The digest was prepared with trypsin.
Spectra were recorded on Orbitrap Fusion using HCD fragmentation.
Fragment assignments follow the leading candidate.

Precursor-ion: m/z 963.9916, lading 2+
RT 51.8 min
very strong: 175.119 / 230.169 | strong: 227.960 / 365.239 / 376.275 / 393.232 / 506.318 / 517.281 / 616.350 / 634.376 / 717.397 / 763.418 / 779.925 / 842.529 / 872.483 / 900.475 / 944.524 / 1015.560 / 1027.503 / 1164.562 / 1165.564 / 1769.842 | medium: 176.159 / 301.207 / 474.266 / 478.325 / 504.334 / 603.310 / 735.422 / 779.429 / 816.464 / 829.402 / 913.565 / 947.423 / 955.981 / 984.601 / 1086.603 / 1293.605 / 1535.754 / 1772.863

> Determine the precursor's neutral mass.
Take the m/z, subtract 1.00728, multiply what remains by 2, and you get 1925.969 Da.

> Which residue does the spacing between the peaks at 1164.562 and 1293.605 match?
They sit 129.043 apart, and that matches glutamate (E) (residue mass 129.043).

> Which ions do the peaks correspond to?
m/z 175.119: y1 +R
m/z 474.266: y4 +LAD
m/z 603.310: y5 +E
m/z 829.402: y7 +PE
m/z 1027.503: y9 +PT
m/z 1164.562: y10 +H
m/z 1293.605: y11 +E
m/z 393.232: b1 +[TMT6plex]-Y
m/z 506.318: b2 +I
m/z 634.376: b3 +Q
m/z 763.418: b4 +E
m/z 900.475: b5 +H
m/z 365.239: a1
m/z 478.325: a2
m/z 735.422: a4
m/z 872.483: a5
m/z 230.169: intact tag
m/z 1165.564: y10 13C

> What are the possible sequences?
[TMT6plex]-YIQEHPTPEELADR (99%)

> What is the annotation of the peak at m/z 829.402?
m/z 829.402 is identified as y7, representing the last 7 residues (PEELADR), charge 1+.

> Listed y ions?
y1, y4, y5, y7, y9, y10 and y11.

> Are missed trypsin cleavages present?
No, none.